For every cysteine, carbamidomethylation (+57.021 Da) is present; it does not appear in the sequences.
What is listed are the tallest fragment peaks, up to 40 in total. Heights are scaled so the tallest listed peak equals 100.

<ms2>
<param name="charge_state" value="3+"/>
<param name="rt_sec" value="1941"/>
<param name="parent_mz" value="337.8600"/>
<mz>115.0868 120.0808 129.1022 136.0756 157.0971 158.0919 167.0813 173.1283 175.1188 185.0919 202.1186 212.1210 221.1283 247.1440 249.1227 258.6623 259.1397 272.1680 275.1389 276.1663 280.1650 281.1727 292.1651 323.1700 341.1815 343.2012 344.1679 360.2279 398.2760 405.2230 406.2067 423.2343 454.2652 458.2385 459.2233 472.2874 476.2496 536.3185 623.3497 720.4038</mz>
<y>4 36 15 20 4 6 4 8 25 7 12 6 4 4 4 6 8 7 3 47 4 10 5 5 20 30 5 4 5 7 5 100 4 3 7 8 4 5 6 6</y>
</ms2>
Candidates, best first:
1) YKPSIFTR	firm
Modifications: none
Elemental formula: C48H74N12O12
Bond coverage: 6 of 7
Protein match: Chymotrypsin-like elastase family member 2B (CELA2B, P08218)
Protein positions: 247-254
Taxon: Homo sapiens
Residues whose order the peaks leave open: Y1-K2
Ion assignments: y1 at 175.1188, y2 at 276.1663, y3 at 423.2343, y3(2+) at 212.1210, y4 at 536.3185, y5 at 623.3497, y6 at 720.4038, b2 at 292.1651, b4 at 476.2496, y1-NH3 at 158.0919, y2-NH3 at 259.1397, y3-H2O at 405.2230, y3-NH3 at 406.2067, b2-NH3 at 275.1389, b4-H2O at 458.2385, b4-NH3 at 459.2233, internal-PS-CO at 157.0971, internal-PS-H2O at 167.0813, internal-PS at 185.0919, internal-FT-CO at 221.1283, internal-FT at 249.1227, F immonium at 120.0808, Y immonium at 136.0756

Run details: Source organism: Homo sapiens. The peptide ions were fragmented by HCD.